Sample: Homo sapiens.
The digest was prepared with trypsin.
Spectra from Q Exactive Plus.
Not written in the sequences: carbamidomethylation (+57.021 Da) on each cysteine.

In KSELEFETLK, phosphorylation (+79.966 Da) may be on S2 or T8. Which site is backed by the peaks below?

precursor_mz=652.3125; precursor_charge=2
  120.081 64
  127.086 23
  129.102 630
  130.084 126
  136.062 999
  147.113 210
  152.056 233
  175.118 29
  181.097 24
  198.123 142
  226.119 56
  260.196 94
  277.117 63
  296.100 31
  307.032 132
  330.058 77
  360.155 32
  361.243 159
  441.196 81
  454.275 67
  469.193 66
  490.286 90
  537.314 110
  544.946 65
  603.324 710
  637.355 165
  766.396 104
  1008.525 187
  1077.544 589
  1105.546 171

On the basis of y3 at 361.243, y5 at 637.355 and y8 at 1008.525, the site that fits is S2, not T8. Modified at S2: KS(ph)ELEFETLK.

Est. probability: 0.99
Fragment annotation:
| m/z | ion |
|---|---|
| 147.113 | y1 +K |
| 260.196 | y2 +L |
| 361.243 | y3 +T |
| 490.286 | y4 +E |
| 637.355 | y5 +F |
| 766.396 | y6 +E |
| 1008.525 | y8 +EL |
| 296.100 | b2 +KS(ph) |
| 129.102 | y1-H2O |
| 130.084 | y1-NH3 |
| 1077.544 | y9-H3PO4 |
| 198.123 | b2-H3PO4 |
| 603.324 | prec-H3PO4(2+) |
| 277.117 | int EF |
| 120.081 | imm F |